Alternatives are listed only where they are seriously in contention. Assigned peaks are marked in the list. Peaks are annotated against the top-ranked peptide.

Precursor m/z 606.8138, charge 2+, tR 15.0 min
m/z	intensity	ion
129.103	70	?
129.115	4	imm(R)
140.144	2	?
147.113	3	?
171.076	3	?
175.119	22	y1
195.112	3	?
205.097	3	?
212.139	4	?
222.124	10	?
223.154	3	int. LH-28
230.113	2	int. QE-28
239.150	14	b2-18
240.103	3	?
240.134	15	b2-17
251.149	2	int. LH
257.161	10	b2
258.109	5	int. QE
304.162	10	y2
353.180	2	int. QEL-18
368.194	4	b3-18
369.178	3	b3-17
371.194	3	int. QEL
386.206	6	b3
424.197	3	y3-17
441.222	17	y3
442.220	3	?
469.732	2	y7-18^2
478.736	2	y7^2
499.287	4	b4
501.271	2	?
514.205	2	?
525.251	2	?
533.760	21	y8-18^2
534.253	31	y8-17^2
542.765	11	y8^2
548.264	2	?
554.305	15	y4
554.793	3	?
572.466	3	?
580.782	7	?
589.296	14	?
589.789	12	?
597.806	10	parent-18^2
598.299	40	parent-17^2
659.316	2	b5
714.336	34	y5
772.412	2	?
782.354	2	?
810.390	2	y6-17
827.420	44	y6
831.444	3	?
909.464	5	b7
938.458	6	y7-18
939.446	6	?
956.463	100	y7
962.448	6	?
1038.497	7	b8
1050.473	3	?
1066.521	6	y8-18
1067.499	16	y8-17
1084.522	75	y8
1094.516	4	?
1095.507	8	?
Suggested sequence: KQELC(cam)LHER
ID confidence: near certain, 99%
Modifications: carbamidomethylation on C5; Formula: C50H85N17O16S; Monoisotopic mass: 1211.6081 Da; Precursor error: +4.1 ppm; Cleavages seen: 8 of 8; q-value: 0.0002; Precursor neutral mass: 1211.613 Da; Residues whose order the peaks leave open: none

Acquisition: Enzymatic digestion was performed using trypsin. Fragmentation by HCD; spectra measured on LTQ Orbitrap Elite.